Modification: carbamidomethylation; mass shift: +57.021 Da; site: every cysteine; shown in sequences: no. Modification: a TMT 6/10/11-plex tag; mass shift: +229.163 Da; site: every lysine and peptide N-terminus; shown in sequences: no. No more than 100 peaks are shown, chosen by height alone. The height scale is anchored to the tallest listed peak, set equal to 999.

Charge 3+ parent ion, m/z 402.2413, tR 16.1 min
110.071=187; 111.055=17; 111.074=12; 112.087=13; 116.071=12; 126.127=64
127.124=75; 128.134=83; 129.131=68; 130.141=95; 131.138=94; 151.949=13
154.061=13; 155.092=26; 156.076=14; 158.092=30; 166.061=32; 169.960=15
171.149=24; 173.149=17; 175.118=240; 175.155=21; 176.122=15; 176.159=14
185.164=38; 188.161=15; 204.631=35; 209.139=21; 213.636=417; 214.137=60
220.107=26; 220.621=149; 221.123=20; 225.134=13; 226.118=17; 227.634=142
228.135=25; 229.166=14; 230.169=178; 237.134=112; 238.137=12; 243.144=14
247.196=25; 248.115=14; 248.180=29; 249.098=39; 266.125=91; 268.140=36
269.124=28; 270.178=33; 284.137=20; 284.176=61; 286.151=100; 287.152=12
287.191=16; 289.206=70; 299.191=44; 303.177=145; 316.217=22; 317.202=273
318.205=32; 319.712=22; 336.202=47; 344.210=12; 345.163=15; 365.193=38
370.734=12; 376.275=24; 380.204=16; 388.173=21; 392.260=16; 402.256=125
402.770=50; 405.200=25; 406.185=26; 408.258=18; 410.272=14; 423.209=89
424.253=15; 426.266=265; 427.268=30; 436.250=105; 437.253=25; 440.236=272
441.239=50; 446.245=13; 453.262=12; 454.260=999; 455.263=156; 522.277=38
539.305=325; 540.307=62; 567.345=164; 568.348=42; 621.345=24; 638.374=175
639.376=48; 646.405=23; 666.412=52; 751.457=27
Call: SHLVVHQR
Confidence: 99%
Modified residues: only the fixed ones
Chemical formula: C50[13C]4H90N17[15N]O13
Calculated mass: 1203.7039 Da
Explained intensity: 77%
Bonds covered: 7 of 7
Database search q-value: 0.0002
Assignments: [(175.118, "y1"), (303.177, "y2"), (440.236, "y3"), (220.621, "y3(2+)"), (539.305, "y4"), (638.374, "y5"), (751.457, "y6"), (317.202, "b1"), (454.260, "b2"), (227.634, "b2(2+)"), (567.345, "b3"), (284.176, "b3(2+)"), (666.412, "b4"), (158.092, "y1-17"), (286.151, "y2-17"), (423.209, "y3-17"), (522.277, "y4-17"), (621.345, "y5-17"), (436.250, "b2-18"), (289.206, "a1"), (426.266, "a2"), (209.139, "internal VH-28"), (237.134, "internal VH"), (266.125, "internal HQ"), (336.202, "internal VVH"), (365.193, "internal VHQ"), (110.071, "imm(H)"), (112.087, "imm(R-17)"), (230.169, "tag ion"), (126.127, "tag reporter"), (127.124, "tag reporter"), (128.134, "tag reporter"), (129.131, "tag reporter"), (130.141, "tag reporter"), (131.138, "tag reporter"), (111.074, "imm(H) 13C"), (176.122, "y1 13C"), (221.123, "y3(2+) 13C"), (228.135, "b2(2+) 13C"), (238.137, "internal VH 13C"), (287.152, "y2-17 13C"), (318.205, "b1 13C"), (427.268, "a2 13C"), (437.253, "b2-18 13C"), (441.239, "y3 13C"), (455.263, "b2 13C"), (540.307, "y4 13C"), (568.348, "b3 13C"), (639.376, "y5 13C")]

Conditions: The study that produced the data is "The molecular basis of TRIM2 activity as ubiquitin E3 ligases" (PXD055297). The study covers Homo sapiens and Mus musculus. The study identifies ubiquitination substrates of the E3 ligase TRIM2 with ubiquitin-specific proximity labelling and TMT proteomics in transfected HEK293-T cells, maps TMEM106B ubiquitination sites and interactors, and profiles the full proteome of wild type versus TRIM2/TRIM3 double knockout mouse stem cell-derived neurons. The sample: method: TMT isobaric labelling, high pH reversed-phase fractionation, nanoLC-MS/MS DDA; fraction: fraction 10. Protease used: trypsin. Peptide fragmentation: HCD.